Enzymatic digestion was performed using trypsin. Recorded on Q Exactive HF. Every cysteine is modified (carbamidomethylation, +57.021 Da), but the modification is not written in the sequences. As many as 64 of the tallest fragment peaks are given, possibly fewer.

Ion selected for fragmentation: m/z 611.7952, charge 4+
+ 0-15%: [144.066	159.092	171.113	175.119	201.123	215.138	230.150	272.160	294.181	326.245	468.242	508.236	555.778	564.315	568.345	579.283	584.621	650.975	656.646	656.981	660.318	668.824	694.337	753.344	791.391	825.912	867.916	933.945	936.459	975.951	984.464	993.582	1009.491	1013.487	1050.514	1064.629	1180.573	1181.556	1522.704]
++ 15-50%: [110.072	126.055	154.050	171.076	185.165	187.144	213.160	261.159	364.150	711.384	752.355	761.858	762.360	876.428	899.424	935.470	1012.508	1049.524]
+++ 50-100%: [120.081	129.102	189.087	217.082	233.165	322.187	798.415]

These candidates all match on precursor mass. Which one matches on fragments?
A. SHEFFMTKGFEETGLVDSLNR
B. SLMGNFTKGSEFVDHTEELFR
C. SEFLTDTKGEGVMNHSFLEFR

Answer: C

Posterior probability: 0.99
Assignments: imm. H (110.072), imm. F (120.081), y1 (175.119), internal LT-CO (187.144), a2 (189.087), internal LT (215.138), b2 (217.082), internal TK (230.150), internal FL-CO (233.165), internal FL (261.159), y2 (322.187), b3 (364.150), y7^2 (468.242), y13^3 (508.236), y4 (564.315), y15^3 (584.621), y17^3 (656.646), y17^3 M+1 (656.981), y11-NH3^2 (660.318), y11^2 (668.824), y18^3 (694.337), y5 (711.384), y13-NH3^2 (753.344), y13^2 (761.858), y13^2 M+1 (762.360), y6 (798.415), y14^2 (825.912), y15-NH3^2 (867.916), y15^2 (876.428), y16^2 (933.945), y7 (935.470), y17-NH3^2 (975.951), y17^2 (984.464), y8 (1049.524), y9 (1180.573), y13 (1522.704)